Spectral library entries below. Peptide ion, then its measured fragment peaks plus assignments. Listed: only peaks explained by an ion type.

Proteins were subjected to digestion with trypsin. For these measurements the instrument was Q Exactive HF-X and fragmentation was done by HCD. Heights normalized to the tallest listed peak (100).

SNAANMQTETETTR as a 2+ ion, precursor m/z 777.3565
175.122:12 y1+, 202.085:68 b2+, 256.095:7 b3-NH3+, 257.128:15 int(NAA), 273.123:100 b3+, 276.170:12 y2+, 327.133:11 b4-NH3+, 344.160:22 b4+, 377.218:19 y3+, 441.179:34 b5-NH3+,
458.203:11 b5+, 506.262:15 y4+, 572.222:14 b6-NH3+, 589.249:16 b6+, 607.311:32 y5+, 736.355:30 y6+, 837.404:75 y7+, 947.444:16 y8-H2O+, 965.464:77 y8+, 1096.505:48 y9+,
1193.529:10 y10-NH3+, 1210.548:70 y10+, 1281.596:26 y11+, 1352.617:9 y12+
Confidence: confident, 99%

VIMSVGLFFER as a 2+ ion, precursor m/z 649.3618
104.054:11 Imm-M, 120.082:11 Imm-F, 175.121:13 y1+, 185.167:100 a2+, 213.162:67 b2+, 413.226:11 b4-H2O+, 598.312:12 y4+, 768.414:53 y6+, 867.486:17 y7+, 954.514:43 y8+,
1085.558:61 y9+
Confidence: confident, 99%